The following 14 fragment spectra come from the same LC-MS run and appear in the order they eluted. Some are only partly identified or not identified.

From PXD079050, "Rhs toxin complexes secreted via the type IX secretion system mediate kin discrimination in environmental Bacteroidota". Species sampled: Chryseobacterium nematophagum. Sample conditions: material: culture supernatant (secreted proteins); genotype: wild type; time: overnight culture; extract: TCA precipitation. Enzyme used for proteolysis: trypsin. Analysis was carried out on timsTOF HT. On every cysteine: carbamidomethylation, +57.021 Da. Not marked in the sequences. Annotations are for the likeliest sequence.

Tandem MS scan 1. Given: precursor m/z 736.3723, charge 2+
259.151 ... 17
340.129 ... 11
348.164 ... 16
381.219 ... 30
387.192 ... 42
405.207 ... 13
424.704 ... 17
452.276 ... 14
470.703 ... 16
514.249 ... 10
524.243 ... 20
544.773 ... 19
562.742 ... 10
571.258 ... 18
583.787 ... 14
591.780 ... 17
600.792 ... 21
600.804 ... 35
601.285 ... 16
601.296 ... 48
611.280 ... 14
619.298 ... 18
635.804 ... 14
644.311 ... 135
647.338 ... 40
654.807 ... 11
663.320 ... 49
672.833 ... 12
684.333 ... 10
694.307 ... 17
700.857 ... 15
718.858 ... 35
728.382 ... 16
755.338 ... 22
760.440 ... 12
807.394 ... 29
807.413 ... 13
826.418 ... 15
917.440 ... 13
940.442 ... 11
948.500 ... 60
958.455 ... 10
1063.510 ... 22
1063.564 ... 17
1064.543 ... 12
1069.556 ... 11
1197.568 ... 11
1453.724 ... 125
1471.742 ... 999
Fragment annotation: 647.338 is y_5; 948.500 is y_8; 1063.510 is y_9; 600.792 is y_10 2+; 644.311 is y_11 2+; 700.857 is y_12 2+; 524.243 is b_5; 611.280 is b_6; 940.442 is b_9; 1197.568 is b_11; 663.320 is b_12 2+; 387.192 is y_3-NH3; 591.780 is y_10-H2O 2+; 635.804 is y_11-NH3 2+; 694.307 is b_7-H2O; 807.394 is b_8-H2O; 654.807 is b_12-NH3 2+; 1471.742 is prec
Suggested sequence: ALSHDSTLN[+0.9840]KEQK
How sure: 95%
Theoretical neutral mass: 1470.7314 Da
Cleavages seen: 10 of 12

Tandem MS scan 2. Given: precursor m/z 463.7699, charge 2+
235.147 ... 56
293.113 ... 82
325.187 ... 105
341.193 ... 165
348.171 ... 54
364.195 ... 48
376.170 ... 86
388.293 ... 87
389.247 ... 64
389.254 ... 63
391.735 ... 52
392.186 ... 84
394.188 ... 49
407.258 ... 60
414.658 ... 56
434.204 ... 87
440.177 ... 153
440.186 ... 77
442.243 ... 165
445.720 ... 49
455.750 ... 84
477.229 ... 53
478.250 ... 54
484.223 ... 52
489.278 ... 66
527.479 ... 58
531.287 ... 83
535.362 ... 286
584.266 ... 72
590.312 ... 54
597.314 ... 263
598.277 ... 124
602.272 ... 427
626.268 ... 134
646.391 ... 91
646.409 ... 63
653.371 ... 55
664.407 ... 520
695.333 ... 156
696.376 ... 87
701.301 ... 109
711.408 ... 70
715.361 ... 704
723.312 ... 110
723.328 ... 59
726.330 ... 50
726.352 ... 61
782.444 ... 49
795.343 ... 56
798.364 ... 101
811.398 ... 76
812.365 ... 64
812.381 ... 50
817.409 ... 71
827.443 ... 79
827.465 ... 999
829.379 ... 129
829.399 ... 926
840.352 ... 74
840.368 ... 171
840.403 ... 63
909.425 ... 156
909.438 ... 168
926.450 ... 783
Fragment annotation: 388.293 is y_3; 535.362 is y_4; 664.407 is y_5; 827.465 is y_6; 392.186 is b_3; 235.147 is a_2; 389.254 is internal FIK; 440.186 is internal YQ[+0.9840]F
Suggested sequence: VYQ[+0.9840]FIKK
How sure: 95%
Theoretical neutral mass: 925.5273 Da
Cleavages seen: 4 of 6

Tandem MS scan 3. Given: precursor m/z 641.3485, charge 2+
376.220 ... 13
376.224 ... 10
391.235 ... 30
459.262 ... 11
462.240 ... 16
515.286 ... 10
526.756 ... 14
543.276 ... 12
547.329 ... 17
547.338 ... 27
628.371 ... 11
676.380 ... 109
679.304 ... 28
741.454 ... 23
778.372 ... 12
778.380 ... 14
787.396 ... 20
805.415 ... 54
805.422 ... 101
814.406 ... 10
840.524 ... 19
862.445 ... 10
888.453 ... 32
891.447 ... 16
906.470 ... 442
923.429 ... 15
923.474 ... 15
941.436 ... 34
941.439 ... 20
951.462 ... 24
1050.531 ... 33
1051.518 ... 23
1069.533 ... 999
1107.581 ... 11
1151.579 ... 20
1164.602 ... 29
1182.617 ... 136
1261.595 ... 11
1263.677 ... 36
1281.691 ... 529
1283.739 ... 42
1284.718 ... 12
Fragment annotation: 391.235 is y_3; 547.338 is y_4; 676.380 is y_5; 805.422 is y_6; 906.470 is y_7; 1069.533 is y_8; 1182.617 is y_9; 376.224 is b_3; 888.453 is y_7-H2O; 1051.518 is y_8-H2O; 526.756 is y_8-NH3 2+; 1164.602 is y_9-H2O; 459.262 is b_4-H2O; 1281.691 is prec
Suggested sequence: VIYTEQ[+0.9840]RPFK
How sure: 98%
Theoretical neutral mass: 1280.6765 Da
Cleavages seen: 7 of 9

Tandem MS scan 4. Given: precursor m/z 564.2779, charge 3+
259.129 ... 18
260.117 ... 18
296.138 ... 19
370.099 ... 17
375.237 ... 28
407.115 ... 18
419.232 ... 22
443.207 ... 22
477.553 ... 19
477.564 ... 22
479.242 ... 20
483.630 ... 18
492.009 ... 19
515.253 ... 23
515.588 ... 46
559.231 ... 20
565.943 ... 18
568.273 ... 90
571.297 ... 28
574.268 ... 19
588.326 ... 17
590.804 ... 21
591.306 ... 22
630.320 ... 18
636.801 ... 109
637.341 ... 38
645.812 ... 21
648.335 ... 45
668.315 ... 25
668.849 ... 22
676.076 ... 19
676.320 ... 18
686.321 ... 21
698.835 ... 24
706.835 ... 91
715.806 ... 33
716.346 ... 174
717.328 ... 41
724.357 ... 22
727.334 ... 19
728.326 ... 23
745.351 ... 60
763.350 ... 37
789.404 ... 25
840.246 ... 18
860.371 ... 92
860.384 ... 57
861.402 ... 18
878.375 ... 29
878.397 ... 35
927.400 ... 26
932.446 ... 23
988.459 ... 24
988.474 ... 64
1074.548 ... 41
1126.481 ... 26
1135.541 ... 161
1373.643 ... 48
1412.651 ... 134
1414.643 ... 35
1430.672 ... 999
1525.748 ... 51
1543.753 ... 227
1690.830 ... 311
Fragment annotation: no ion series assigned
Suggested sequence: not identified

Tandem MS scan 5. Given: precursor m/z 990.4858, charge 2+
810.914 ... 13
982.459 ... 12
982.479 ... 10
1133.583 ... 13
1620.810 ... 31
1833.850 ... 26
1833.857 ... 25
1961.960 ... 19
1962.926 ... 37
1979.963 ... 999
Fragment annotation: 1133.583 is y_10; 1620.810 is y_14; 810.914 is y_14 2+; 1833.857 is b_16; 1979.963 is prec
Suggested sequence: MLDTKEESTQNSLENIK
How sure: 60%

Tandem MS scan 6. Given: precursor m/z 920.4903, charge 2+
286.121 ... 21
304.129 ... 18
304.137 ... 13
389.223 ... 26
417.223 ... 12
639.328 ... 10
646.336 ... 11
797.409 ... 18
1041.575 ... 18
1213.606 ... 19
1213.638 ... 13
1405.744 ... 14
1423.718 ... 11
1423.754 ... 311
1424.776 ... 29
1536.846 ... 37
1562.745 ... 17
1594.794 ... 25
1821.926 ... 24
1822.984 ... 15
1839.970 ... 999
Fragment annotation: 1041.575 is y_9; 1213.606 is y_11; 1423.754 is y_13; 1536.846 is y_14; 304.129 is b_3; 417.223 is b_4; 1594.794 is b_15; 1405.744 is y_13-H2O; 286.121 is b_3-H2O; 389.223 is a_4; 1839.970 is prec
Suggested sequence: MATIPIGDEGRNPIEVK
How sure: 90%
Theoretical neutral mass: 1838.9560 Da
Cleavages seen: 5 of 16

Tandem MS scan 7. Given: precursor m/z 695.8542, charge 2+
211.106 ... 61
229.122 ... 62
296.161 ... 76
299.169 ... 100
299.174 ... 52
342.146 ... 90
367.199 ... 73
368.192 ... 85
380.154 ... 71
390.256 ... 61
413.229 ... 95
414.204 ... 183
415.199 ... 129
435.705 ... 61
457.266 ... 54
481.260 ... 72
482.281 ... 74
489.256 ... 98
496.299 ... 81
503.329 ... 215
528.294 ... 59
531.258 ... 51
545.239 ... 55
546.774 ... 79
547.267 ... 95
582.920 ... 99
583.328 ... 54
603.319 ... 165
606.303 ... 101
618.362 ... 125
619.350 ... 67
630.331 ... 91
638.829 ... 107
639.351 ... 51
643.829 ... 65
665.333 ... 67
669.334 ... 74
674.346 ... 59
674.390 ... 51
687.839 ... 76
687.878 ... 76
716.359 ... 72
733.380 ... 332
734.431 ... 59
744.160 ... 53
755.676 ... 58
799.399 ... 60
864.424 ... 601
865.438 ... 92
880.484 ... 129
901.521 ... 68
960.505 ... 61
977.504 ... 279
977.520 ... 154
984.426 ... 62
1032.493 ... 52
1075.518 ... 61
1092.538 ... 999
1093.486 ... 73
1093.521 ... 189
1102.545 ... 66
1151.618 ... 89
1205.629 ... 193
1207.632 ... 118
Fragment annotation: 503.329 is y_4; 618.362 is y_5; 733.380 is y_6; 367.199 is y_6 2+; 864.424 is y_7; 977.504 is y_8; 489.256 is y_8 2+; 1092.538 is y_9; 546.774 is y_9 2+; 1205.629 is y_10; 603.319 is y_10 2+; 638.829 is y_11 2+; 299.169 is b_3; 414.204 is b_4; 716.359 is y_6-NH3; 1075.518 is y_9-NH3; 630.331 is y_11-NH3 2+; 984.426 is b_9-NH3
Suggested sequence: NAIDLMN[+0.9840]DLKSR
How sure: 98%
Theoretical neutral mass: 1389.6922 Da
Cleavages seen: 8 of 11

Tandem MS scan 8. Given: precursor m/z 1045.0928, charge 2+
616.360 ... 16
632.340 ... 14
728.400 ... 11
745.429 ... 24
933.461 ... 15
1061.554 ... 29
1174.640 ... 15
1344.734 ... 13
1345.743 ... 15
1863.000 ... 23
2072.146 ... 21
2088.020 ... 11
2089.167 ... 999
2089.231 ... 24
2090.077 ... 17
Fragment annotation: 933.461 is y_8; 1061.554 is y_9; 1174.640 is y_10; 1344.734 is y_12; 1863.000 is y_17; 632.340 is b_6; 745.429 is b_7; 728.400 is b_7-NH3; 2089.167 is prec; 1345.743 is y_12 iso1
Suggested sequence: LINGAYIGILKSNDQ[+0.9840]TIVR
How sure: 50%
Other contenders: LINGAYIGILKSN[+0.9840]DQTIVR (confidence 35%)
Too few site-determining ions to place the modification firmly.

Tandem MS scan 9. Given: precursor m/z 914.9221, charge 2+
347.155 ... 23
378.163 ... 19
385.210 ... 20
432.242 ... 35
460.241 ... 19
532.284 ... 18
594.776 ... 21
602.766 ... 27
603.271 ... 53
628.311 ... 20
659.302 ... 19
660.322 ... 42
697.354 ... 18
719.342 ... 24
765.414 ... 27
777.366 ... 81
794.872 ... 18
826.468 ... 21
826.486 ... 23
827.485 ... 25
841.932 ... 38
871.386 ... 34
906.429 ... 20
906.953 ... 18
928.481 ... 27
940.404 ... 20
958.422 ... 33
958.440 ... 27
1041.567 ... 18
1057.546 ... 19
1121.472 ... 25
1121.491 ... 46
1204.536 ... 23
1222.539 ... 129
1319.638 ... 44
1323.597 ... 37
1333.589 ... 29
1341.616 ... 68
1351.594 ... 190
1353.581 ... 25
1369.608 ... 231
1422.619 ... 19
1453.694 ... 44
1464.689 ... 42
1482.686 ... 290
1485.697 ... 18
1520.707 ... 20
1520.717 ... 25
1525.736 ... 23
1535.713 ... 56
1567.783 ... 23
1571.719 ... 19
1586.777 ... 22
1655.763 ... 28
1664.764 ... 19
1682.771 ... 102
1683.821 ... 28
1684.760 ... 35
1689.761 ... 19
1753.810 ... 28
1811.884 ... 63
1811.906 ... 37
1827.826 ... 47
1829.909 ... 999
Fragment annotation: 347.155 is y_4; 460.241 is y_5; 958.440 is y_9; 378.163 is b_3; 628.311 is b_5; 871.386 is b_7; 958.422 is b_8; 1121.491 is b_9; 1222.539 is b_10; 1369.608 is b_11; 1482.686 is b_12; 777.366 is b_13 2+; 1682.771 is b_14; 1753.810 is b_15; 940.404 is b_8-H2O; 1204.536 is b_10-H2O; 602.766 is b_10-H2O 2+; 1351.594 is b_11-H2O; 1464.689 is b_12-H2O; 1535.713 is b_13-H2O; 1664.764 is b_14-H2O; 1341.616 is a_11; 385.210 is internal LAEA
Suggested sequence: YVDLHNESYTFLAEAG
How sure: 99%
Theoretical neutral mass: 1827.8315 Da
Cleavages seen: 11 of 15

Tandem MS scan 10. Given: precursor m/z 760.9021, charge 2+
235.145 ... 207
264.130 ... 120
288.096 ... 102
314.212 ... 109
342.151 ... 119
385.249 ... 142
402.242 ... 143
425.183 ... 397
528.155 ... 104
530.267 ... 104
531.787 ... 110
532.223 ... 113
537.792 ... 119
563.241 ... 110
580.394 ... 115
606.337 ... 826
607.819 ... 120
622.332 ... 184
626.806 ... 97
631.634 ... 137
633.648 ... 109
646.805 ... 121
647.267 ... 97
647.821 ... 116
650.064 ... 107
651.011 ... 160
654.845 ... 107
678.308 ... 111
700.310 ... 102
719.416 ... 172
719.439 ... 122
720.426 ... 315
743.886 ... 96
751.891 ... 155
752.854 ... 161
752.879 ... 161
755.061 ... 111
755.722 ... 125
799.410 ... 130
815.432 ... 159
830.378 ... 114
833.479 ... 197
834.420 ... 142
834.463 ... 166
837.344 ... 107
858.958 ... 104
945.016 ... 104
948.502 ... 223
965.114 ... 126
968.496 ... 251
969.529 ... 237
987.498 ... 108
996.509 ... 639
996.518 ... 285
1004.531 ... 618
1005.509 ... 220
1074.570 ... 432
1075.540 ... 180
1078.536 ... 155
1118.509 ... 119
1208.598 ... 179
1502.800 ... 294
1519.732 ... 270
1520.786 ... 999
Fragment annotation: 402.242 is y_4; 606.337 is y_6; 719.416 is y_7; 833.479 is y_8; 948.502 is y_9; 1005.509 is y_10; 314.212 is b_3; 530.267 is y_11-NH3 2+; 751.891 is prec-H2O 2+; 1520.786 is prec
Suggested sequence: LVTMAGN[+0.9840]NLGFIGGR
How sure: 45%
Other contenders: LVTMAGNN[+0.9840]LGFIGGR (confidence 30%); LVTMAGNNLGFIGGR as its M+1 isotope (confidence 20%)

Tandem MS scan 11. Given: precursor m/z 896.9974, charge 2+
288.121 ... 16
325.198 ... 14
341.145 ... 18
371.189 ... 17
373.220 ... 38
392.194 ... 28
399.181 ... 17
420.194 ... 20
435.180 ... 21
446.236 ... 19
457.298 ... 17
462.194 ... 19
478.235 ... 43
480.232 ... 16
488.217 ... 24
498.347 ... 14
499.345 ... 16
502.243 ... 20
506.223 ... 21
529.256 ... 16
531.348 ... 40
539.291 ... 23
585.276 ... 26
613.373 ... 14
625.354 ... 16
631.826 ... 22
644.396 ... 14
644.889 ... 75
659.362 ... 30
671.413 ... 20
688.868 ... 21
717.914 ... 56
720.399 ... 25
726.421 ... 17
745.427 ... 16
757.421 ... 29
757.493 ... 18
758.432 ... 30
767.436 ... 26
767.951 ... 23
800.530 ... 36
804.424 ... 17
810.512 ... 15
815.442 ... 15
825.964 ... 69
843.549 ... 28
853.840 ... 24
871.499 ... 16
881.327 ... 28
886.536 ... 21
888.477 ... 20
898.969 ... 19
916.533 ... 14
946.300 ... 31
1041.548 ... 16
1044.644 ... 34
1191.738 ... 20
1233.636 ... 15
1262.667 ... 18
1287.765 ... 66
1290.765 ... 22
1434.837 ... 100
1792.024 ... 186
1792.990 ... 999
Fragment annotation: 531.348 is y_5; 800.530 is y_8; 1287.765 is y_12; 644.396 is y_12 2+; 1434.837 is y_13; 717.914 is y_13 2+; 825.964 is y_15 2+; 506.223 is b_5; 631.826 is b_12 2+; 341.145 is b_4-H2O; 488.217 is b_5-H2O; 585.276 is b_6-H2O; 815.442 is b_16-NH3 2+; 888.477 is prec-NH3 2+; 1792.990 is prec
Suggested sequence: AATN[+0.9840]FPFKDGIVLITGK
How sure: 70%

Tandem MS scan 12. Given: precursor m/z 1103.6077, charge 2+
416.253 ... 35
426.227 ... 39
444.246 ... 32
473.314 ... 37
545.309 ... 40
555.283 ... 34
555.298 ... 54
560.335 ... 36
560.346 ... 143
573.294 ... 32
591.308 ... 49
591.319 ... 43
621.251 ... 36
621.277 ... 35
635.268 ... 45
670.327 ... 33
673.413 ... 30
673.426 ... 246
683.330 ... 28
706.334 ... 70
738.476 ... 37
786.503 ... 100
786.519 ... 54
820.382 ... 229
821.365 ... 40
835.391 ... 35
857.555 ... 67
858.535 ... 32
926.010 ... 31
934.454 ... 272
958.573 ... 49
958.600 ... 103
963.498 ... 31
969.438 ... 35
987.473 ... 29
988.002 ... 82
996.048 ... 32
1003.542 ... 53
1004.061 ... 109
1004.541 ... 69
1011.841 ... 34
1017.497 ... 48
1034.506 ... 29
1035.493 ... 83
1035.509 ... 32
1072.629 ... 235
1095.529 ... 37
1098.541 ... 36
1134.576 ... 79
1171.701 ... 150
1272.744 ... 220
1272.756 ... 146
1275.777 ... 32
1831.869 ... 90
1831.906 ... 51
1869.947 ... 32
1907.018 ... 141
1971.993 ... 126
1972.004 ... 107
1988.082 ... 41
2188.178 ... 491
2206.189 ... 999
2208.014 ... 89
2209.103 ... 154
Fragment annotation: 473.314 is y_4; 560.335 is y_5; 673.426 is y_6; 786.503 is y_7; 857.555 is y_8; 958.600 is y_9; 1072.629 is y_10; 1171.701 is y_11; 1272.756 is y_12; 1907.018 is y_18; 1003.542 is y_19 2+; 444.246 is b_5; 591.319 is b_6; 706.334 is b_7; 821.365 is b_8; 934.454 is b_9; 1035.493 is b_10; 1134.576 is b_11; 1988.082 is y_19-H2O; 426.227 is b_5-H2O; 573.294 is b_6-H2O; 1017.497 is b_10-H2O; 416.253 is a_5; 2206.189 is prec
Suggested sequence: TVVGSFN[+0.9840]DITVNTAIISNIVK
How sure: 98%
Theoretical neutral mass: 2205.1893 Da
Cleavages seen: 15 of 20

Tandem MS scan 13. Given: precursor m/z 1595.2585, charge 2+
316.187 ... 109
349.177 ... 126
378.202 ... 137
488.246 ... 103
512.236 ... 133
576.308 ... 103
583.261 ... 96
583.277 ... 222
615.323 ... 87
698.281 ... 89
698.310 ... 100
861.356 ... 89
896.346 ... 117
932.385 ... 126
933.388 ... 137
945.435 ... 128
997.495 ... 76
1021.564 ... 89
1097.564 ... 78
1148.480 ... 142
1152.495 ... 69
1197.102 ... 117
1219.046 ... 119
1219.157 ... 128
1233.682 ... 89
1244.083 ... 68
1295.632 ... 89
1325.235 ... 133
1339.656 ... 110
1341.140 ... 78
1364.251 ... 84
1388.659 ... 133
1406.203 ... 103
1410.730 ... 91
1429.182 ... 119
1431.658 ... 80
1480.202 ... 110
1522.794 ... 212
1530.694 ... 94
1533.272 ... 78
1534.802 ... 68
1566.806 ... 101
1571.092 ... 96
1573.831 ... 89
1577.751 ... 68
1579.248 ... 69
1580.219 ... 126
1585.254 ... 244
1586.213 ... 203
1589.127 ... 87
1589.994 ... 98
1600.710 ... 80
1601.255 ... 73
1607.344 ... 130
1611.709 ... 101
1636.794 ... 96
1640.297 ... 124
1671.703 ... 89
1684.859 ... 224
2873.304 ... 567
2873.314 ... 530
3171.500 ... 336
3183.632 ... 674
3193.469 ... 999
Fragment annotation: 349.177 is y_3; 512.236 is y_4; 583.277 is y_5; 698.310 is y_6; 861.356 is y_7; 932.385 is y_8; 1388.659 is y_25 2+; 2873.314 is y_26; 316.187 is b_3; 576.308 is b_5; 1295.632 is b_12; 1684.859 is b_15; 1219.046 is y_22-H2O 2+; 615.323 is b_6-H2O; 1586.213 is prec-NH3 2+; 378.202 is internal IYT; 933.388 is y_8 iso1
Suggested sequence: LTTPYGTFNTQAIIYTQGASQAYDAYDSK as its M+1 isotope
How sure: 55%
Other contenders: LTTPYGTFNTQAIIYTQGASQ[+0.9840]AYDAYDSK (confidence 10%)
A deamidated peptide is hard to tell from a heavier isotope of the unmodified one.

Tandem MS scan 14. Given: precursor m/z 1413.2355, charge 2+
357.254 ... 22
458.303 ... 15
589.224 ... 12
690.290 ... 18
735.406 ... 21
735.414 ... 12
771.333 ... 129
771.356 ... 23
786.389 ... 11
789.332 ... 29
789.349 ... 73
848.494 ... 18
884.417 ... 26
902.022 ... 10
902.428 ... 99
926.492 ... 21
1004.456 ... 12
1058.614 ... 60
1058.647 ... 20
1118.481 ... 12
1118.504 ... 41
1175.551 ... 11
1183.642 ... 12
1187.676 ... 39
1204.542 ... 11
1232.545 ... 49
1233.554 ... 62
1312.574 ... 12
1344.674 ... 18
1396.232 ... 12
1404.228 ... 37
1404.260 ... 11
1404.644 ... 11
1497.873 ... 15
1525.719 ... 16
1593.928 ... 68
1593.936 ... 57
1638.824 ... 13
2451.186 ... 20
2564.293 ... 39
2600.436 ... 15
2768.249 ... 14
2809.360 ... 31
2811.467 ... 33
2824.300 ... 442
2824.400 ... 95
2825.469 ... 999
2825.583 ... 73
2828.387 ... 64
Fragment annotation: 357.254 is y_3; 458.303 is y_4; 735.406 is y_6; 848.494 is y_7; 1058.614 is y_9; 1187.676 is y_10; 1593.928 is y_14; 1183.642 is y_21 2+; 589.224 is b_5; 789.349 is b_7; 902.428 is b_8; 1118.504 is b_10; 1232.545 is b_11; 1525.719 is b_14; 1638.824 is b_15; 771.333 is b_7-H2O; 884.417 is b_8-H2O; 1312.574 is b_12-NH3; 2451.186 is b_22-H2O; 2564.293 is b_23-H2O; 1404.228 is prec-H2O 2+; 2825.469 is prec; 1233.554 is b_11 iso1
Suggested sequence: DCLAETVITN[+0.9840]NPPVIEPLINYTIPK
How sure: 90%
Theoretical neutral mass: 2824.4568 Da
Cleavages seen: 13 of 24